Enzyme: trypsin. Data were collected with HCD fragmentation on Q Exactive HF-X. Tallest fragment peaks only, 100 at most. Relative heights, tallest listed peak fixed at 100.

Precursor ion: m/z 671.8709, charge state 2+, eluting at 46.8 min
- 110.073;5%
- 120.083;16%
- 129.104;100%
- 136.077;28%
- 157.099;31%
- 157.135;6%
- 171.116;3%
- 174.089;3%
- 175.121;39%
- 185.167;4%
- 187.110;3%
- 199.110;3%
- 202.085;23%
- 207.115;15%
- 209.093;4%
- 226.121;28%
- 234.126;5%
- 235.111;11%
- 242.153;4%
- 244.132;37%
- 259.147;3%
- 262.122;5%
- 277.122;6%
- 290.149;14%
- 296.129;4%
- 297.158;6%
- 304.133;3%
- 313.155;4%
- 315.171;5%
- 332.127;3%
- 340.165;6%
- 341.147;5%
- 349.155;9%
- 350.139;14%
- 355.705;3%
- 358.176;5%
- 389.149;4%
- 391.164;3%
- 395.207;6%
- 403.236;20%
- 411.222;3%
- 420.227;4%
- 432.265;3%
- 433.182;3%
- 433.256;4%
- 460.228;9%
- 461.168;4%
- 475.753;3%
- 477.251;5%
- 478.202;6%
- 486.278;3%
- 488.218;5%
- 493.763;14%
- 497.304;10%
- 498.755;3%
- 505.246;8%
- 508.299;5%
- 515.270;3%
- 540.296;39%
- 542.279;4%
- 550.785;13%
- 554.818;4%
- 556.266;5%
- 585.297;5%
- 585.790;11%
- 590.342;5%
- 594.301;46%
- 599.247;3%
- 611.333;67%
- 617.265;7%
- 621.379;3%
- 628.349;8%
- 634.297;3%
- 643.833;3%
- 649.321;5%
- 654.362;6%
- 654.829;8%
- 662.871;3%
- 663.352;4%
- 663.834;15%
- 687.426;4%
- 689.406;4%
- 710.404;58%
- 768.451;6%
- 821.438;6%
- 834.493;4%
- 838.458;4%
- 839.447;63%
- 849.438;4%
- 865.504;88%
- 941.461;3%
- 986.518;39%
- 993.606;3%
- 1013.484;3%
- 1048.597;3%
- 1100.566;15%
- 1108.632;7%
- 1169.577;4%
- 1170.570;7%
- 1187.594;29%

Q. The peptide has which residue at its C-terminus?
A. Arginine, symbol R.

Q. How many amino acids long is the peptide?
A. 11 residues in total.

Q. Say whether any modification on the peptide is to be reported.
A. No, none to report.

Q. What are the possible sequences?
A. YADKPFLLGYR
P(correct): 99%

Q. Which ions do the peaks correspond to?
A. 120.083 imm(F), 136.077 imm(Y), 175.121 y1, 207.115 a2, 235.111 b2, 315.171 ADK internal, 332.127 b3-18, 350.139 b3, 395.207 y3, 433.256 y7^2+, 460.228 b4-18, 497.304 y8^2+, 508.299 y4, 554.818 y9^2+, 590.342 y10^2+, 621.379 y5, 663.352 prec-17^2+, 768.451 y6, 865.504 y7, 993.606 y8, 1108.632 y9

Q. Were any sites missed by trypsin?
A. No.

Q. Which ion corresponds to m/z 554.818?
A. m/z 554.818, ion y9^2+, the last 9 residues (DKPFLLGYR), charge 2+.

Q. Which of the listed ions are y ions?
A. y1, y3, y4, y5, y6, y7, y8, y9 and y10.

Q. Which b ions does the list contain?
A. b2 and b3.